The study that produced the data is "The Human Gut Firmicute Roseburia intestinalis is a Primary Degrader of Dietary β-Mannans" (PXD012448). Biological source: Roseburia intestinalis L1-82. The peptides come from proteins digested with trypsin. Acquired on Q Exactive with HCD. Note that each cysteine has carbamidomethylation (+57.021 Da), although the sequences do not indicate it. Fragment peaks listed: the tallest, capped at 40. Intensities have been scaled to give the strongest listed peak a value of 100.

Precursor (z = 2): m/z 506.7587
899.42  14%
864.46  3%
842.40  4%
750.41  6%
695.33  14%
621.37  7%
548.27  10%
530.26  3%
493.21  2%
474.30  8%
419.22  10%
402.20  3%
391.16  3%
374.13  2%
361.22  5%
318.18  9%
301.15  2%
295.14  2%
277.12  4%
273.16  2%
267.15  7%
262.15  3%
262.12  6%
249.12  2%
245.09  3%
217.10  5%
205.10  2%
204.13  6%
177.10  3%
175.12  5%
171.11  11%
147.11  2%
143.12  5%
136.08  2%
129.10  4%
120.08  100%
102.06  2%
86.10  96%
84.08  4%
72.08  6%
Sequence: IGFFETNGK
Assignment confidence: firm
Competing matches: none found
Modifications: none
Formula: C47H69N11O14
Calculated monoisotopic mass: 1011.5025 Da
Error: +0.3 ppm
Share of listed intensity explained: 82%
Bonds covered: 8 of 8
Assigned peaks:
899.42  14% y8
864.46  3% ?
842.40  4% y7
750.41  6% ?
695.33  14% b6
621.37  7% ?
548.27  10% y5
530.26  3% y5-H2O
493.21  2% ?
474.30  8% ?
419.22  10% y4
402.20  3% y4-NH3
391.16  3% ?
374.13  2% ?
361.22  5% ?
318.18  9% b3
301.15  2% y3-NH3
295.14  2% internal-FF
277.12  4% internal-FE
273.16  2% ?
267.15  7% internal-FF-CO
262.15  3% ?
262.12  6% ?
249.12  2% internal-FE-CO
245.09  3% ?
217.10  5% ?
205.10  2% internal-GF
204.13  6% y2
177.10  3% internal-GF-CO
175.12  5% ?
171.11  11% b2
147.11  2% y1
143.12  5% a2
136.08  2% ?
129.10  4% y1-H2O
120.08  100% imm F
102.06  2% imm E
86.10  96% imm L/I
84.08  4% imm K-NH3
72.08  6% ?
Probable co-eluting peptide: FNEFIVSR, 2+, precursor 506.27. Ions: y1 175.12, b2 262.12, y2 262.15, y3 361.22, b3 391.16, y4 474.30, y5 621.37, y6 750.41, y7 864.46